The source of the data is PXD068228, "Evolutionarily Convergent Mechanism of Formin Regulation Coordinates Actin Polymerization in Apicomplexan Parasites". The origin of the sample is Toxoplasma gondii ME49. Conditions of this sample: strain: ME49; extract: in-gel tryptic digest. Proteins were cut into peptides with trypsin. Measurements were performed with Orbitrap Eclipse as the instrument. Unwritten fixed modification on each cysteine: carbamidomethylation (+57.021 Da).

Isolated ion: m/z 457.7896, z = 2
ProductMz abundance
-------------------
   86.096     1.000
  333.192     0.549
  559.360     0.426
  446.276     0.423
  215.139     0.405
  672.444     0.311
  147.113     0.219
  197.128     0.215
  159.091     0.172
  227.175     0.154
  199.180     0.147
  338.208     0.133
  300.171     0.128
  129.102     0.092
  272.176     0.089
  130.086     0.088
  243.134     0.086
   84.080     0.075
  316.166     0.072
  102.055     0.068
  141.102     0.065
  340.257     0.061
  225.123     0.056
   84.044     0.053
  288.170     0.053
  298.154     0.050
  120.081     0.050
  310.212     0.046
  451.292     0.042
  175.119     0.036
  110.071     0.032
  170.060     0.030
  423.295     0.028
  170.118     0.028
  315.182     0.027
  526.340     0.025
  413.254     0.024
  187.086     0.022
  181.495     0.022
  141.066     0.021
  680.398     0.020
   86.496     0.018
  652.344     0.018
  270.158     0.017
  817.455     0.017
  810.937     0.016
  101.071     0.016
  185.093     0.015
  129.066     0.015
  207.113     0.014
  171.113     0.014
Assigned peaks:
y1 +K	147.113
y2 +W	333.192
y3 +L	446.276
y4 +L	559.360
y5 +L	672.444
b2 +EL	243.134
y1-H2O	129.102
y1-NH3	130.086
y2-H2O	315.182
y2-NH3	316.166
b2-H2O	225.123
b3-H2O	338.208
b4-H2O	451.292
a1	102.055
a2	215.139
internal LL-CO	199.180
internal LL	227.175
internal LW-CO	272.176
internal LW	300.171
internal LLL	340.257
internal LLW	413.254
internal LLLW	526.340
E-H2O immonium	84.044
K-NH3 immonium	84.080
L/I immonium	86.096
W immonium	159.091
Best hit: ELLLLWK
Confidence in the match: 99%
Modifications: none
Formula: C46H75N9O10
Calculated mass: 913.5637 Da
Matched intensity: 85%
Bond coverage: 5 of 6
Protein's organism: Toxoplasma gondii
Precursor neutral mass: 913.565 Da
Residues the ladder does not order: E1-L2